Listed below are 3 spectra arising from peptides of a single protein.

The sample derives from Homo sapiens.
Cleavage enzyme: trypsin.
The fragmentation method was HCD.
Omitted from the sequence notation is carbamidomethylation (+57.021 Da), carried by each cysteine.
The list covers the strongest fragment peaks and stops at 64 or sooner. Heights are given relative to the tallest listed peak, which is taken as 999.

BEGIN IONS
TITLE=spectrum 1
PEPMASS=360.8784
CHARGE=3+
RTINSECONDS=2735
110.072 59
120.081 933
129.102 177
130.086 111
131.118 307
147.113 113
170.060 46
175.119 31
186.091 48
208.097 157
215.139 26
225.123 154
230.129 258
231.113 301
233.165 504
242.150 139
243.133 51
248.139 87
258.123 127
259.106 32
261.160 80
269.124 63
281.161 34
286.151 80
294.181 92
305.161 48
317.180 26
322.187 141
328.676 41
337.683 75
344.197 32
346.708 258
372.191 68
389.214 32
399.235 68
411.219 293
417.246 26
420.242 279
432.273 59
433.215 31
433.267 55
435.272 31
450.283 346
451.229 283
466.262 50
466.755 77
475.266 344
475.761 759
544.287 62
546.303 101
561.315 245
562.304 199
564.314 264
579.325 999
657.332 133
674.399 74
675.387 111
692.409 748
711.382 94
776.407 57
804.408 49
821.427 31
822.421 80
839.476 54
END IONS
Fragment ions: [(147.11, "y1 +K"), (294.18, "y2 +F"), (450.28, "y3 +R"), (579.33, "y4 +E"), (692.41, "y5 +L"), (346.71, "y5^2"), (839.48, "y6 +F"), (420.24, "y6^2"), (242.15, "b2 +LQ"), (389.21, "b3 +F"), (129.10, "y1-18"), (130.09, "y1-17"), (432.27, "y3-18"), (561.32, "y4-18"), (281.16, "y4-18^2"), (674.40, "y5-18"), (675.39, "y5-17"), (475.27, "y7-18^2"), (475.76, "y7-17^2"), (225.12, "b2-17"), (372.19, "b3-17"), (215.14, "int. LE-28"), (233.17, "int. FL-28"), (243.13, "int. LE"), (261.16, "int. FL"), (286.15, "int. ER"), (399.24, "int. LER"), (546.30, "int. FLER"), (120.08, "imm. F")]
Interpretation: LQFLERFK
Assignment confidence: confident
Alternatives: none found

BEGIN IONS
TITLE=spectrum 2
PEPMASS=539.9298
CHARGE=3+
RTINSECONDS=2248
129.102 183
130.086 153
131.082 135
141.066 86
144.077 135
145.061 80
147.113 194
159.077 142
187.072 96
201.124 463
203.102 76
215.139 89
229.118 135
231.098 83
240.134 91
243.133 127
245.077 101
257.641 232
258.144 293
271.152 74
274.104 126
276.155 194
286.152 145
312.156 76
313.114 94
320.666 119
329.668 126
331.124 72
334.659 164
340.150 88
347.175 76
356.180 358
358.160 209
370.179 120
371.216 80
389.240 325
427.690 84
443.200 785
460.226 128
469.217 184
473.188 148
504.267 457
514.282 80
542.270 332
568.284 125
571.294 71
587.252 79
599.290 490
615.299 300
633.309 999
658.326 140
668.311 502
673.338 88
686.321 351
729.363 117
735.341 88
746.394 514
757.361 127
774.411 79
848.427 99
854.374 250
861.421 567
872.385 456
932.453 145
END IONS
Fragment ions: [(147.11, "y1 +K"), (276.16, "y2 +E"), (389.24, "y3 +L"), (504.27, "y4 +D"), (633.31, "y5 +Q[Deamidated]"), (746.39, "y6 +I"), (861.42, "y7 +D"), (932.45, "y8 +A"), (271.15, "b3 +GGR"), (443.20, "b5 +GD"), (542.27, "b6 +V"), (599.29, "b7 +G"), (686.32, "b8 +S"), (757.36, "b9 +A"), (872.39, "b10 +D"), (129.10, "y1-18"), (130.09, "y1-17"), (258.14, "y2-18"), (615.30, "y5-18"), (729.36, "y6-17"), (668.31, "b8-18"), (334.66, "b8-18^2"), (370.18, "b9-18^2"), (854.37, "b10-18"), (427.69, "b10-18^2"), (571.29, "a7"), (658.33, "a8"), (131.08, "int. SA-28"), (141.07, "int. SA-18"), (145.06, "int. GS"), (159.08, "int. SA"), (187.07, "int. AD"), (201.12, "int. DI-28"), (215.14, "int. IQ[Deamidated]-28"), (229.12, "int. DI"), (243.13, "int. IQ[Deamidated]"), (245.08, "int. Q[Deamidated]D"), (274.10, "int. SAD"), (331.12, "int. GSAD"), (358.16, "int. DIQ[Deamidated]"), (473.19, "int. DIQ[Deamidated]D")]
Interpretation: GGRGDVGSADIQ[Deamidated]DLEK
Assignment confidence: confident
Alternatives: none found

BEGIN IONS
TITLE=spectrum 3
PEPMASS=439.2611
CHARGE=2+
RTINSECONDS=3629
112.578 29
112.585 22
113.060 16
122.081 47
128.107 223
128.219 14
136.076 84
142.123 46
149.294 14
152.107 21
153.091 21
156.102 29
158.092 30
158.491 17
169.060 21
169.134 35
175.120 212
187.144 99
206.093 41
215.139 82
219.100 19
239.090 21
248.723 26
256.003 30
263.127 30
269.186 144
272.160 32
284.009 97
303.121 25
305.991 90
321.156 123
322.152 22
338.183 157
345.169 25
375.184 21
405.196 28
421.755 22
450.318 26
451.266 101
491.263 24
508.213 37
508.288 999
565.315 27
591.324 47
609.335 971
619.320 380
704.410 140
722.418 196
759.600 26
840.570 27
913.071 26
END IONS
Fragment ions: [(175.12, "y1 +R"), (338.18, "y2 +Y"), (451.27, "y3 +L"), (508.29, "y4 +G"), (609.34, "y5 +T"), (722.42, "y6 +L"), (156.10, "b1 +[Acetyl]-L"), (269.19, "b2 +L"), (158.09, "y1-17"), (321.16, "y2-17"), (491.26, "y4-17"), (591.32, "y5-18"), (704.41, "y6-18"), (128.11, "a1"), (187.14, "int. LT-28"), (215.14, "int. LT"), (272.16, "int. LTG"), (136.08, "imm. Y")]
Interpretation: [Acetyl]-LLTGLYR
Assignment confidence: confident
Alternatives: none found

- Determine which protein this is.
  Signal recognition particle receptor subunit beta (SRPRB, Q9Y5M8).

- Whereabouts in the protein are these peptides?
  LLTGLYR (84-90), LQFLERFK (126-133), GGRGDVGSADIQDLEK (250-265).

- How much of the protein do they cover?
  Together they cover 31 out of 271 residues (11%).